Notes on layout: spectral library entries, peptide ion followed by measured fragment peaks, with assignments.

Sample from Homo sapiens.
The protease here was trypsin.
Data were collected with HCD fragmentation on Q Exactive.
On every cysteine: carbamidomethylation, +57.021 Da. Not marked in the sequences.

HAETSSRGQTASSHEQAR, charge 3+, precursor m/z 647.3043
[136.087,3%], [138.065,3%], [164.082,2%], [175.119,6%] <y1>, [181.108,24%] <a2>,
[209.103,57%] <b2>, [320.135,11%] <b3-H2O>, [338.146,4%] <b3>, [374.214,7%] <y3>, [477.724,2%] <b9++>,
[503.255,3%] <y4>, [528.245,3%] <b10++>, [563.763,3%] <b11++>, [601.613,2%] <y17+++>, [627.629,2%],
[632.629,3%], [635.627,5%], [640.315,3%] <y5>, [641.299,22%] <parent-H2O+++>, [641.631,32%] <parent-NH3+++>,
[707.841,2%] <y13++>, [727.346,3%] <y6>, [751.357,8%] <y14++>, [783.845,2%] <b15++>, [793.375,3%] <y15-NH3++>,
[801.881,31%] <y15++>, [814.379,6%] <y7>, [844.891,2%], [857.396,8%] <y16-H2O++>, [857.895,11%] <y16-NH3++>,
[866.402,95%] <y16++>, [879.909,2%], [883.899,2%], [885.411,5%] <y8>, [892.917,5%] <y17-H2O++>,
[893.412,8%] <y17-NH3++>, [901.921,100%] <y17++>, [906.912,3%], [986.460,3%] <y9>, [1171.541,3%] <y11>
Match confidence: 99%

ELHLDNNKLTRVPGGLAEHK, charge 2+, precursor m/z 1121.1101
[266.161,9%] <y2-H2O>, [284.172,18%] <y2>, [362.181,5%] <b3-H2O>, [380.192,16%] <b3>, [484.251,6%] <y4>,
[493.277,6%] <b4>, [590.294,6%] <b5-H2O>, [608.303,17%] <b5>, [711.375,4%] <y7>, [790.419,4%] <y8-H2O>,
[808.430,29%] <y8>, [817.461,5%] <y15++>, [839.959,6%], [931.516,5%] <y17++>, [979.523,10%] <b18++>,
[991.534,4%] <y18-NH3++>, [998.523,9%], [1000.046,12%] <y18++>, [1025.554,4%], [1034.058,6%],
[1039.046,6%] <b19-H2O++>, [1039.549,9%] <b19-NH3++>, [1048.059,22%] <b19++>, [1056.584,5%] <y19++>, [1057.067,25%],
[1103.100,8%], [1103.596,18%], [1112.104,61%] <parent-H2O++>, [1112.603,100%] <parent-NH3++>, [1164.654,6%] <y11>,
[1277.739,7%] <y12>, [1334.718,4%] <b11>, [1405.799,11%] <a12>, [1433.786,16%] <b12>, [1585.774,5%],
[1633.915,16%] <y15>, [1748.937,7%] <y16>, [1829.002,4%] <b17>, [1958.052,11%] <b18>, [1960.015,6%]
Match confidence: 99%

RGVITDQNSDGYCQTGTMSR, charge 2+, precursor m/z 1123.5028
[157.109,5%] <y1-H2O>, [175.119,13%] <y1>, [274.091,4%], [551.260,4%] <y5>, [612.845,23%],
[625.333,7%] <b6-NH3>, [642.357,100%] <b6>, [716.357,7%], [796.845,4%], [802.053,5%],
[884.462,4%] <b8>, [989.507,4%], [1069.484,9%] <b10-NH3>, [1077.995,6%], [1086.519,93%] <b10>,
[1092.981,6%], [1101.486,20%], [1105.985,6%], [1106.496,11%], [1106.982,6%],
[1114.498,26%] <parent-H2O++>, [1114.991,88%] <parent-NH3++>, [1143.502,4%], [1160.484,96%] <y10>, [1202.576,10%],
[1224.685,15%], [1241.618,5%], [1244.618,4%], [1275.521,5%] <y11>, [1306.598,6%] <b12>,
[1358.164,12%], [1459.691,22%], [1466.635,4%] <b13>, [1586.638,6%] <y14-H2O>, [1587.624,16%] <y14-NH3>,
[1594.698,5%] <b14>, [1604.647,48%] <y14>, [2072.852,4%] <y19-NH3>, [2089.912,6%] <y19>, [2090.883,6%]
Match confidence: 99%

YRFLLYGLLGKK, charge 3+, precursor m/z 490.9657
[110.071,4%], [119.049,4%], [120.081,37%] <immonium F>, [129.102,38%] <y1-H2O>, [130.086,8%] <y1-NH3>,
[136.076,100%] <immonium Y>, [143.118,9%] <int GL-CO>, [147.113,14%] <y1>, [159.091,5%], [171.112,5%] <int GL>,
[173.128,7%], [186.123,22%] <int GK>, [199.180,7%] <int LL-CO>, [201.123,8%], [221.091,4%] <int YG>,
[227.175,4%] <int LL>, [233.165,11%], [275.208,7%] <y2>, [276.668,14%], [299.207,6%] <int LGK>,
[308.213,4%] <y6++>, [320.171,6%] <b2>, [332.228,24%] <y3>, [333.208,8%], [334.176,5%] <int LYG>,
[389.744,8%] <y7++>, [445.312,33%] <y4>, [467.240,12%] <b3>, [552.328,14%] <a4>, [558.394,10%] <y5>,
[580.323,49%] <b4>, [615.418,51%] <y6>, [665.412,19%] <a5>, [693.406,65%] <b5>, [722.355,6%],
[778.481,29%] <y7>, [828.483,4%], [856.468,5%] <b6>, [913.490,25%] <b7>, [1026.580,8%] <b8>
Match confidence: 99%